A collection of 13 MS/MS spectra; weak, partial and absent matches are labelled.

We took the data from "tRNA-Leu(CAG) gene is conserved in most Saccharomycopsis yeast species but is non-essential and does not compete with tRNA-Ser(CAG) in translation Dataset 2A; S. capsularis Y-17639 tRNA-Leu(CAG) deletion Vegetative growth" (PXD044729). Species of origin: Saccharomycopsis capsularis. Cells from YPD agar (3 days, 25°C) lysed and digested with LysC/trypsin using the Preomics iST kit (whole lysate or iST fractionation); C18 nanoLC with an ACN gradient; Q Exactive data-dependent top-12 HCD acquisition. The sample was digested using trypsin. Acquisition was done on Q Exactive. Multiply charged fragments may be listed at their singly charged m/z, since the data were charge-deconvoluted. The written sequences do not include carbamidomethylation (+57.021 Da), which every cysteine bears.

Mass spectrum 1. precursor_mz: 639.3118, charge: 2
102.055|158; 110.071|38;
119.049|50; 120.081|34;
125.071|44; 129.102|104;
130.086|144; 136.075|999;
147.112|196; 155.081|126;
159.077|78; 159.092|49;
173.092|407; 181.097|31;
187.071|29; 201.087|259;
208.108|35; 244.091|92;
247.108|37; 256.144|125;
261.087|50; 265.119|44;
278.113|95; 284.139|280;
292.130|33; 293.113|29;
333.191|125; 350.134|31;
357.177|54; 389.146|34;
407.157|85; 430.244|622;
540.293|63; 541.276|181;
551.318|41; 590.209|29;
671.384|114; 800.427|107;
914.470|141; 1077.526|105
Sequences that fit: no confident match

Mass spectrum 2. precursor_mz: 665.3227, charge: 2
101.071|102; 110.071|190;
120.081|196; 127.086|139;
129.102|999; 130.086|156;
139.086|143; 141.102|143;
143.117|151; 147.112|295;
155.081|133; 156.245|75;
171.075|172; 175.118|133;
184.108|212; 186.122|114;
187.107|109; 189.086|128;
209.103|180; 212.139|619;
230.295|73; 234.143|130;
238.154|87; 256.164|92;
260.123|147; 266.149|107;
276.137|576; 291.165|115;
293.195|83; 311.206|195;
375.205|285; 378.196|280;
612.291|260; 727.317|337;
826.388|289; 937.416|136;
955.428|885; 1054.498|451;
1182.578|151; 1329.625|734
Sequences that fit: unidentified

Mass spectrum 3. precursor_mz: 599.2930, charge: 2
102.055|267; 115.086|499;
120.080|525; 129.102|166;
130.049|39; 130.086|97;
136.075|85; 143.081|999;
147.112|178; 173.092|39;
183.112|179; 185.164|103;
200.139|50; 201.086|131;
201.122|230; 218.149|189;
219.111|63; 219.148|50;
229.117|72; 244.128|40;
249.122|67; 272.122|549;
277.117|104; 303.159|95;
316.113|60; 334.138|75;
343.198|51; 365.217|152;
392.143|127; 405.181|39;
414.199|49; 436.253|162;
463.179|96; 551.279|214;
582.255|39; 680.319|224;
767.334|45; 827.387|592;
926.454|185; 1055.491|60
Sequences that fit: no peptide assigned

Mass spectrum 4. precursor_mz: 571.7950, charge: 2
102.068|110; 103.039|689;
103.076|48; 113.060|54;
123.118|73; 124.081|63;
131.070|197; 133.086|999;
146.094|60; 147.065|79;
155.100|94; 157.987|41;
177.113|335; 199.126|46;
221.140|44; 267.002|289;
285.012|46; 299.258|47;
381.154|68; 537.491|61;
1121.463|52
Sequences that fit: not identified

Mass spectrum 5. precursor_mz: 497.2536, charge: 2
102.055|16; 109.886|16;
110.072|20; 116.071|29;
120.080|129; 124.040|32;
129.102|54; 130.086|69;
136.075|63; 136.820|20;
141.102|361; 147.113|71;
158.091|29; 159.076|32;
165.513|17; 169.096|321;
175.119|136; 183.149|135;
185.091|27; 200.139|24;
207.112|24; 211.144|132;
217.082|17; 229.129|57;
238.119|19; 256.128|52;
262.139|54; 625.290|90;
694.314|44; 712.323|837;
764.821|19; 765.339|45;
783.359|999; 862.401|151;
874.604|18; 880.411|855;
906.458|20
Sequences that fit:
- LPASESYAR - probable
Modified residues: none
Explained intensity: 86%
Cleavages seen: 5 of 8
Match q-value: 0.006
Peak identities: y7+ at 783.359, y8+ at 880.411, y6+ at 712.323, internal-PA-CO at 141.102, internal-PA at 169.096, y8-H2O+ at 862.401, y1+ at 175.119, a2+ at 183.149, b2+ at 211.144, y5+ at 625.290, immonium Y at 136.075, y2-NH3+ at 229.129, internal-PAS at 256.128, y6-H2O+ at 694.314, internal-AS at 159.076, y1-NH3+ at 158.091, internal-PAS-H2O at 238.119, internal-SE at 217.082, immonium E at 102.055

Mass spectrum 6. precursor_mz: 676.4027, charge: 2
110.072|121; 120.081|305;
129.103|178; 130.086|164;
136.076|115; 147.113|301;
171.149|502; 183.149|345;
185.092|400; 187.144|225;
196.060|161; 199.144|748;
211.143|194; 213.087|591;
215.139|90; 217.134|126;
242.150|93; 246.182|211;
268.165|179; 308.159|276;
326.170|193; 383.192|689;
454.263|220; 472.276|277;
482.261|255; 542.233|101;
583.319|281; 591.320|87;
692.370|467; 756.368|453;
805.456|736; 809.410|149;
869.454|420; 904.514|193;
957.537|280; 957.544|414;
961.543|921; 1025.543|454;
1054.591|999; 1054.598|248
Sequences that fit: none found

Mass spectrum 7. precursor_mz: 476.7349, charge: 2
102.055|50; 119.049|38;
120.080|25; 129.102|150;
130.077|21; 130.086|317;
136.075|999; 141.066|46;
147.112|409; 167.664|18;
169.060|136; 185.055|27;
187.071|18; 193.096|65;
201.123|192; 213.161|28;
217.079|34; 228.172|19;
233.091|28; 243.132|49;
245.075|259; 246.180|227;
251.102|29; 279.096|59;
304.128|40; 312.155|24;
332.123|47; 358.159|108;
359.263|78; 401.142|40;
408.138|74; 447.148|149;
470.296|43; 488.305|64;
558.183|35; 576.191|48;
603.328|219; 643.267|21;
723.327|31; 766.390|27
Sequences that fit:
- EGYDEIVK - secure
Modified residues: none
Explained intensity: 84%
Cleavages seen: 6 of 7
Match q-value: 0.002
Peak identities: immonium Y at 136.075, y1+ at 147.112, y1-NH3+ at 130.086, internal-DE at 245.075, y2+ at 246.180, y5+ at 603.328, y1-H2O+ at 129.102, b4-H2O+ at 447.148, b2-H2O+ at 169.060, internal-DEI at 358.159, y3+ at 359.263, internal-YDE at 408.138, y4+ at 488.305, internal-YD at 279.096, a1+ at 102.055, internal-EI at 243.132, b5-H2O+ at 576.191, b3-H2O+ at 332.123, y4-H2O+ at 470.296, internal-DE-CO at 217.079, internal-YD-CO at 251.102, y6+ at 766.390, b2+ at 187.071

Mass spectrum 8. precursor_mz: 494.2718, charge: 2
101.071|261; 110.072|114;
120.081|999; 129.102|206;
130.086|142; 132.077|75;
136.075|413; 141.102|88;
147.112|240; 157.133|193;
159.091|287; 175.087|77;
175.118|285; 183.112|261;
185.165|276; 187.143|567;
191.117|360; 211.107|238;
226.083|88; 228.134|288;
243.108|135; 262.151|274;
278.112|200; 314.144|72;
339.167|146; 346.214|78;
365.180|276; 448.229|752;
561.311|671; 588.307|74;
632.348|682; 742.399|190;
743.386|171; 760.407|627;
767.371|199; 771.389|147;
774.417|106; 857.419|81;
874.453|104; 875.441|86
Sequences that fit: unassigned

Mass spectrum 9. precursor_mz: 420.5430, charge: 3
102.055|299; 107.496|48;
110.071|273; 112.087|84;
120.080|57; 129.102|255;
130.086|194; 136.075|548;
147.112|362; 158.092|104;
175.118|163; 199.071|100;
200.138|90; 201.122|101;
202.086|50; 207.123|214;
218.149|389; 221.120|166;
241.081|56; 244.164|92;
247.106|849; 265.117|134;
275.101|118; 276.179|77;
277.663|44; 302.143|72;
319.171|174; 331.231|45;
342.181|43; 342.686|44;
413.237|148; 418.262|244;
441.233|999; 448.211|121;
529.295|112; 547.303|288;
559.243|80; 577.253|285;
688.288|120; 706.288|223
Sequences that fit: unidentified

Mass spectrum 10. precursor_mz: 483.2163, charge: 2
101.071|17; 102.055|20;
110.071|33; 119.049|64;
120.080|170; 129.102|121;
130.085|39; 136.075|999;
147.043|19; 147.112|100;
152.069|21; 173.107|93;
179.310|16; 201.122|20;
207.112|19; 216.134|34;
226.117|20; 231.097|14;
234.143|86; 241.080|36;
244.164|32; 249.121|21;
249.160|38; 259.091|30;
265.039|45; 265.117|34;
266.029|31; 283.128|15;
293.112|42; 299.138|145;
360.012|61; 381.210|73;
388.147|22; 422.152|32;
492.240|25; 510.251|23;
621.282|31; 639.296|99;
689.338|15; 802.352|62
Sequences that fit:
- YYEEFSK - secure
Modified residues: none
Explained intensity: 79%
Cleavages seen: 6 of 6
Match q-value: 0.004
Peak identities: immonium Y at 136.075, immonium F at 120.080, a2+ at 299.138, y1-H2O+ at 129.102, y1+ at 147.112, y5+ at 639.296, y2+ at 234.143, y3+ at 381.210, y6+ at 802.352, internal-YE at 293.112, y1-NH3+ at 130.085, internal-EE-H2O at 241.080, y2-H2O+ at 216.134, internal-YE-CO at 265.117, internal-YEE at 422.152, y5-H2O+ at 621.282, internal-EE at 259.091, y4-H2O+ at 492.240, y4+ at 510.251, immonium E at 102.055, internal-EE-CO at 231.097

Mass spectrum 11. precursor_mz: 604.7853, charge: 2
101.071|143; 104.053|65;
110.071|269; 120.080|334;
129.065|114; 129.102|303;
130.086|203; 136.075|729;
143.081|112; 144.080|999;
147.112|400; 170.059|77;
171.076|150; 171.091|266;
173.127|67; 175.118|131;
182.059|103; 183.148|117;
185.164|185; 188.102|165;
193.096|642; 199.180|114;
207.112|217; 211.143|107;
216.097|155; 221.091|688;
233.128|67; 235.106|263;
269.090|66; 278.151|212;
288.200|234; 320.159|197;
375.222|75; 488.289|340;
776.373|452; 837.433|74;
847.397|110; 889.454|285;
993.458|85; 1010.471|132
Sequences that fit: unassigned

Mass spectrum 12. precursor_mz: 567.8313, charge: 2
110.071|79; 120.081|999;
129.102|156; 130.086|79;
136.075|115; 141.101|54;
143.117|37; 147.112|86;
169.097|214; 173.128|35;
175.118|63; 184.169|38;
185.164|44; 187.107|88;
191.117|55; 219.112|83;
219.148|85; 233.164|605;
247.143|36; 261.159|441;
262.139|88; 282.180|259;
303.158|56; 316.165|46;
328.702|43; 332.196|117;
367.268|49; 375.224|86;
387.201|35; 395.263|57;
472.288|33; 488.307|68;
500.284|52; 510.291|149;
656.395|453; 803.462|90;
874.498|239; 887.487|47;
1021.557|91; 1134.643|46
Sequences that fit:
- IFAFPALLDK - secure
Modified residues: none
Explained intensity: 82%
Cleavages seen: 7 of 9
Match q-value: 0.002
Peak identities: immonium F at 120.081, a2+ at 233.164, y6+ at 656.395, b2+ at 261.159, internal-PAL at 282.180, y8+ at 874.498, internal-PA at 169.097, y1-H2O+ at 129.102, internal-PALLD at 510.291, b3+ at 332.196, y7+ at 803.462, y2+ at 262.139, y1+ at 147.112, y3+ at 375.224, internal-FA at 219.112, y1-NH3+ at 130.086, y4+ at 488.307, internal-PALL at 395.263, internal-FA-CO at 191.117, internal-PA-CO at 141.101, internal-AFP at 316.165, y6++ at 328.702, internal-AFPA at 387.201

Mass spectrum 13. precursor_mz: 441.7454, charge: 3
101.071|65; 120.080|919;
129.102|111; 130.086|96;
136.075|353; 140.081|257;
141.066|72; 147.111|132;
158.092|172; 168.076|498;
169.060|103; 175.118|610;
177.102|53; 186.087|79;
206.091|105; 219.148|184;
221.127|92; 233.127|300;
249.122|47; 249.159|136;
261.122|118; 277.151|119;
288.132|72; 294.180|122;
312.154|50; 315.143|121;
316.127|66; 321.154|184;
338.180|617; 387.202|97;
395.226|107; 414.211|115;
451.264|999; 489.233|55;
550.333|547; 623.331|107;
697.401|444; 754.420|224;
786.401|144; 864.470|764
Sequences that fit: unknown